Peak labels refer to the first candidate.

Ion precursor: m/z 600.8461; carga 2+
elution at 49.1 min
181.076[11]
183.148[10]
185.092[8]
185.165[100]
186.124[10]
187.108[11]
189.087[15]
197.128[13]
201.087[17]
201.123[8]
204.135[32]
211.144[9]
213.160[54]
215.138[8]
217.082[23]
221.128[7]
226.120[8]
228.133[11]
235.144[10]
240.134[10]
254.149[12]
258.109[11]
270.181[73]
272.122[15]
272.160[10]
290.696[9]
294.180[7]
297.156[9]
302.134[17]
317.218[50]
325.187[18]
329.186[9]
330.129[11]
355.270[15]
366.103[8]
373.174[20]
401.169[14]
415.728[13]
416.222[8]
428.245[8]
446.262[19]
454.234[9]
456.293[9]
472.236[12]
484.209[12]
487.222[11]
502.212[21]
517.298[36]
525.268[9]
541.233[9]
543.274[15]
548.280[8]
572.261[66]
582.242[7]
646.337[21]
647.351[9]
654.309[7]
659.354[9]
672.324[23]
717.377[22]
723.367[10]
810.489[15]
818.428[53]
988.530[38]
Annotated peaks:
204.135  y2 +GK
317.218  y3 +I
446.262  y4 +E
517.298  y5 +A
646.337  y6 +E
717.377  y7 +A
818.428  y8 +T
988.530  y10 +GI
213.160  b2 +VL
270.181  b3 +G
186.124  y2-H2O
187.108  y2-NH3
185.165  a2
197.128  int IT-H2O
201.087  int AE
215.138  int IT
254.149  int GIT-H2O
272.122  int AEA
272.160  int GIT
302.134  int TAE
330.129  int EAE
373.174  int TAEA
401.169  int AEAE
Best hit: VLGITAEAEIGK, firm, 99%
Modifications: none; Error: +1.2 ppm; Share of listed intensity explained: 56%; Backbone bonds with an ion: 9 of 11; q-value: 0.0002

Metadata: The enzyme used for digestion was trypsin. Peptides were fragmented with HCD and the spectra were recorded on Q Exactive.